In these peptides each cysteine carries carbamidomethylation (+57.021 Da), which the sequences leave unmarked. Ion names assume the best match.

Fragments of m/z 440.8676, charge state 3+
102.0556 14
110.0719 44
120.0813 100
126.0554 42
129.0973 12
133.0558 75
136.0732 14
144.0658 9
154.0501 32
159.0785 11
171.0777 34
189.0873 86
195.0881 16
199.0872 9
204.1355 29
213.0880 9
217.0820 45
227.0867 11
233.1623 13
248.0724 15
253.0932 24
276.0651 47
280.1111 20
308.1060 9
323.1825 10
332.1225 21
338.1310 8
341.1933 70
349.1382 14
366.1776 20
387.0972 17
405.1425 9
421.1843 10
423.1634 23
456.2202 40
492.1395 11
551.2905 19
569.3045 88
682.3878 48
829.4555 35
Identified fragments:
m/z 204.1355: y2
m/z 341.1933: y3
m/z 456.2202: y4
m/z 569.3045: y5
m/z 682.3878: y6
m/z 829.4555: y7
m/z 217.0820: b2
m/z 492.1395: b4
m/z 323.1825: y3-H2O
m/z 551.2905: y5-H2O
m/z 189.0873: a2
m/z 195.0881: int. HG
m/z 248.0724: int. DC-CO
m/z 253.0932: int. DH
m/z 276.0651: int. DC
m/z 280.1111: int. CF-CO
m/z 308.1060: int. CF
m/z 366.1776: int. LDH
m/z 102.0556: E immonium
m/z 110.0719: H immonium
m/z 120.0813: F immonium
Peptide: SEDCFILDHGK
Certainty: 99%
PTMs: only the fixed ones; Chemical formula: C56H85N15O20S; Calculated monoisotopic mass: 1319.5816 Da; Explained intensity: 68%; Bonds covered: 7 of 10; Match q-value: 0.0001; Precursor neutral mass: 1319.581 Da

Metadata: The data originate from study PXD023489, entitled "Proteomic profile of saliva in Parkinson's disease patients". The sample was taken from Homo sapiens. Sample conditions: material: saliva. Proteins were cut into peptides with trypsin. Instrument used: Q Exactive.